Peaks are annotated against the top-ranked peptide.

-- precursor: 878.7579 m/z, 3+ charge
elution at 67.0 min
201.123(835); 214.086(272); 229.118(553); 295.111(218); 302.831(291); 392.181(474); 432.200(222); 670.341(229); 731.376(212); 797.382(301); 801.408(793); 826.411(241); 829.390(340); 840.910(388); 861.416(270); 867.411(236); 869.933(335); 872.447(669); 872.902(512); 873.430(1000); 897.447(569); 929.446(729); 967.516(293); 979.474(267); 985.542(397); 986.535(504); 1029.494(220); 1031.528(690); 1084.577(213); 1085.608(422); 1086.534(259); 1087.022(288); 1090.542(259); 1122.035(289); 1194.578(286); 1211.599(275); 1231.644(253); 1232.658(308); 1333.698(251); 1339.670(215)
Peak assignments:
873.430,b8-17
201.123,a2
929.446,y17(2+)
1031.528,y9
872.447,b8-18
897.447,y17-64(2+)
229.118,b2
872.902,y16(2+)
392.181,b3
829.390,y15(2+)
797.382,y15-64(2+)
1122.035,y21(2+)
1194.578,y10
1086.534,y20(2+)
432.200,RM[Oxidation]Q internal
1029.494,y19(2+)
Best hit: DLYANTVLSGGTTM[Oxidation]YPGIADRM[Oxidation]QK
Match confidence: toss-up
Not ruled out: DLYANTVLSGGTTM[Oxidation]YPGLADRM[Oxidation]QK (toss-up)
Observed mass: 2633.252 Da

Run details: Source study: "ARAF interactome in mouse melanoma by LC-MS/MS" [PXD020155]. Source organism: Mus musculus. Experimental condition: strain: NRAS-mutated mouse melanoma cells; material: cultured melanoma cells; medium: HAM F-12 with 10% fetal bovine serum; extract: anti-ARAF immunoprecipitation, on-bead tryptic digest. The peptides result from digestion with trypsin. Run on Q Exactive HF-X, fragmented with HCD.